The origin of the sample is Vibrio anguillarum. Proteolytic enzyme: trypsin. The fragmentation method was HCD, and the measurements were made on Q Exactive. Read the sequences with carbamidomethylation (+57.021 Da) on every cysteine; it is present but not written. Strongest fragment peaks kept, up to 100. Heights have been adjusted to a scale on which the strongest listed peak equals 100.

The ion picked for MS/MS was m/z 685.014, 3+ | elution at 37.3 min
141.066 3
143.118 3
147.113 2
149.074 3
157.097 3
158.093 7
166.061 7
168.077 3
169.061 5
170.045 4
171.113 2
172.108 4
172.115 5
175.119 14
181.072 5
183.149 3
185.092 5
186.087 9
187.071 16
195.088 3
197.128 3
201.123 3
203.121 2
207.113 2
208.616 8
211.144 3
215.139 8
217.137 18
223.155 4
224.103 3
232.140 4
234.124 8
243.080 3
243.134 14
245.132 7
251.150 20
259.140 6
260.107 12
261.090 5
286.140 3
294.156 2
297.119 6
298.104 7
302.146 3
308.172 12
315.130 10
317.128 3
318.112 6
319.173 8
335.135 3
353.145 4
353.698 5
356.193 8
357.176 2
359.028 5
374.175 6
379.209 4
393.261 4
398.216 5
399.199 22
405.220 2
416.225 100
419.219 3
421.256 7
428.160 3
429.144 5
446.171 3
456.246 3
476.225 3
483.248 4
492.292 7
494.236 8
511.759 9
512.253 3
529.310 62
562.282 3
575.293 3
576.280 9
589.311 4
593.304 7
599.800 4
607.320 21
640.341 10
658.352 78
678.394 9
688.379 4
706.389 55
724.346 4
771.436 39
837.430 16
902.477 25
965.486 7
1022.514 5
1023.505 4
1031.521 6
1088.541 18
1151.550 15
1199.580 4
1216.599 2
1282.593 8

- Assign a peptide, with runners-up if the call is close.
  IHGLADVMQGEMIELPSGR
Estimated confidence: 99%
Next best: n/a

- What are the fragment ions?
  int(GL-CO) (143.118), int(PS-CO) (157.097), y1-NH3 (158.093), int(GL) (171.113), y1 (175.119), int(LP-CO) (183.149), int(PS) (185.092), int(QG) (186.087), int(AD) (187.071), int(HG) (195.088), y4 2+ (208.616), int(LP) (211.144), int(IE-CO) (215.139), int(MI-CO) (217.137), a2 (223.155), y2 (232.140), int(EM-H2O) (243.080), int(IE) (243.134), int(MI) (245.132), b2 (251.150), int(MQ) (260.107), int(EM) (261.090), int(ADV) (286.140), int(QGE-H2O) (297.119), y3-NH3 (302.146), b3 (308.172), int(QGE) (315.130), int(MQG) (317.128), int(GEM) (318.112), y3 (319.173), b7 2+ (353.698), int(GLAD) (357.176), int(EMI) (374.175), int(HGLA) (379.209), a4 (393.261), y4-H2O (398.216), y4-NH3 (399.199), y4 (416.225), b8 2+ (419.219), b4 (421.256), int(MQGE) (446.171), b9 2+ (483.248), b5 (492.292), b10 2+ (511.759), y5 (529.310), b11 2+ (576.280), b6-H2O (589.311), y11-H2O 2+ (599.800), b6 (607.320), y6-H2O (640.341), y6 (658.352), a7 (678.394), b7-H2O (688.379), b7 (706.389), y7 (771.436), b8 (837.430), y8 (902.477), b9 (965.486), b10 (1022.514), y9 (1031.521), y10 (1088.541), b11 (1151.550), y11-NH3 (1199.580), y11 (1216.599), b12 (1282.593)

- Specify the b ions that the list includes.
  b2, b3, b4, b5, b6, b7, b8, b9, b10, b11 and b12.

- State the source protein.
  ATP synthase subunit alpha (atpA, A0A191W7I8), residues 41 to 59.